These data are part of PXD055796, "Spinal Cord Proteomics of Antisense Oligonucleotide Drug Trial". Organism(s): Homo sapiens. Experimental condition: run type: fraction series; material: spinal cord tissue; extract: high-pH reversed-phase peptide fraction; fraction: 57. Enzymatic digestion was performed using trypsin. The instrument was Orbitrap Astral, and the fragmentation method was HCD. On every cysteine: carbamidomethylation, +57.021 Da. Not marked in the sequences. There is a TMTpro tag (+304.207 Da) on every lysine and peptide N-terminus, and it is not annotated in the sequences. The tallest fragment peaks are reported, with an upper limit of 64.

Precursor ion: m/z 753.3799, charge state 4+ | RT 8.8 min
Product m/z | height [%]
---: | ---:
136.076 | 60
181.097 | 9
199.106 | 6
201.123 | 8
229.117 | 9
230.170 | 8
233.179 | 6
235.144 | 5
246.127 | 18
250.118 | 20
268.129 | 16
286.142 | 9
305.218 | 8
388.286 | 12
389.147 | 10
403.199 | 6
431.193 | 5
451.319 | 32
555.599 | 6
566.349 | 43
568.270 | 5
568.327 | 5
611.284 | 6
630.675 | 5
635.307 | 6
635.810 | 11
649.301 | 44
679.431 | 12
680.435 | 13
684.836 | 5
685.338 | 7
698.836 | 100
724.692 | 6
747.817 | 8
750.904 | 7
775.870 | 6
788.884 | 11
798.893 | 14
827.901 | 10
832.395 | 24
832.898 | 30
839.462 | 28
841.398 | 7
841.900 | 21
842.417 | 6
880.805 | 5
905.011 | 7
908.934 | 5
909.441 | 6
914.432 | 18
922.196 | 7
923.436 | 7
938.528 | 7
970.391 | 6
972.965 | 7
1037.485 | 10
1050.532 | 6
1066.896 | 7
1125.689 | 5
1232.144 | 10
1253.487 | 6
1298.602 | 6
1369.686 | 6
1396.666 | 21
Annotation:
698.836 b9 2+
136.076 Imm-Y
649.301 b8 2+
566.349 y2
451.319 y1
832.898 b12-H2O 2+ iso1
839.462 y4
832.395 b12-H2O 2+
1396.666 b9
268.129 int. PTS-H2O
679.431 y3
788.884 b11-H2O 2+
389.147 int. EVC
229.117 int. VE
181.097 int. PT-H2O
286.142 int. PTS
201.123 int. VE-CO
841.398 b12 2+
938.528 y5
199.106 int. PT
Top candidate: RNEDEEGYVPTSYVEVCLDK
Estimated confidence: 90%
Modified residues: only the fixed ones | Calculated mass: 3009.4887 Da | Order not fixed by the main ion series: R1-Y8, P10-S12, Y13-E15